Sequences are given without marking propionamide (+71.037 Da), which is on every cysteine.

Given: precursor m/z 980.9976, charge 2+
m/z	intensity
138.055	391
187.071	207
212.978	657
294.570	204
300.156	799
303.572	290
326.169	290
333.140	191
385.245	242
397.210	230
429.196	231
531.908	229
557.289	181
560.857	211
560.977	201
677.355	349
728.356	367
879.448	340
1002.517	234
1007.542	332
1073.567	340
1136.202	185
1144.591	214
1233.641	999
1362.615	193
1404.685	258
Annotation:
m/z 300.16: b3
m/z 326.17: PVE internal
m/z 429.20: LGEE internal
m/z 557.29: y6
m/z 879.45: y10
m/z 1007.54: y11
m/z 1233.64: y13
m/z 1404.69: b14
Proposed sequence: IADLGEEPEKPGPAPVEAAA
Conf.: 0.90
Elemental formula: C86H137N21O31
Error: +0.9 ppm
From protein: Tripartite motif containing 16 (TRIM16, A0AAA9SRA4)
Position in protein: 582-601
Protein's organism: Bos taurus
Precursor neutral mass: 1959.981 Da

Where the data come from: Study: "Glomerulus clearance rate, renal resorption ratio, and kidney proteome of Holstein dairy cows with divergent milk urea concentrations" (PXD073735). The sample was taken from Bos taurus. Sample conditions: strain: German Holstein; material: kidney cortex and medulla; medium: total mixed ration, 15% crude protein. Proteins were proteolysed with trypsin. Recorded on Q Exactive HF.